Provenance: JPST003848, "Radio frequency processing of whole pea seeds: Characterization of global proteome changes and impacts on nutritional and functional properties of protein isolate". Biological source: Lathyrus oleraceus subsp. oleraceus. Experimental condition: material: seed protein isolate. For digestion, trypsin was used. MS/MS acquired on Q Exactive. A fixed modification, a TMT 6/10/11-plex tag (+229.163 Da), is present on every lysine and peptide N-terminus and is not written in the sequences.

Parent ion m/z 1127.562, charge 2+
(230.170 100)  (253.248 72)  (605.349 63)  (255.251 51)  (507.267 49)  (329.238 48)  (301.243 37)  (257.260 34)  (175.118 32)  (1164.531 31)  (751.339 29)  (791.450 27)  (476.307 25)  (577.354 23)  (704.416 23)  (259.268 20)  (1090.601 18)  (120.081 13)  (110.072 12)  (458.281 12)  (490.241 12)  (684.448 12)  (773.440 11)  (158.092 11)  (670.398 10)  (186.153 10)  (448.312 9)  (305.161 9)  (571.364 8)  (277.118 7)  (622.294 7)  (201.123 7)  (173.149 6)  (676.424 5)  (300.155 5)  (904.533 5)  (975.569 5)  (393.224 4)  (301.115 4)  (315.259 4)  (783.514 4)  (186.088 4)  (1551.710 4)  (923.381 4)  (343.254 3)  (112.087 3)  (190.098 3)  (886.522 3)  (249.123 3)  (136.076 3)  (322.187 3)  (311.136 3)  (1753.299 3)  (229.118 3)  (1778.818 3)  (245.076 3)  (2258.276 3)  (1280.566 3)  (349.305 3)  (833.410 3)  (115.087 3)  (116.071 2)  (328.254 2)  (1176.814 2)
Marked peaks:
y1+	175.118
y2+	322.187
y3+	393.224
y4+	507.267
y5+	622.294
y6+	751.339
y8+	923.381
y10+	1164.531
y16+	1778.818
b1+	329.238
b2+	476.307
b3+	605.349
b4+	704.416
b5+	791.450
b6+	904.533
b7+	975.569
b8+	1090.601
y1-NH3+	158.092
y2-NH3+	305.161
y4-NH3+	490.241
b5-H2O+	773.440
b6-H2O+	886.522
a1+	301.243
a2+	448.312
a3+	577.354
a4+	676.424
int. QG	186.088
int. SL	201.123
int. EV	229.118
int. DE	245.076
int. FE-CO	249.123
int. FE	277.118
int. LAD	300.155
int. QGD	301.115
imm R-NH3	112.087
imm F	120.081
intact tag	230.170
Candidate sequences:
  VFEVSLADLQGDEDNAFR	0.99
Molecular formula: C96[13C]4H153N24[15N]O34
Source protein: Small ribosomal subunit protein eS1 (KIW84_046421, A0A9D5AY71)
Residues: 102-119
Precursor neutral mass: 2253.109 Da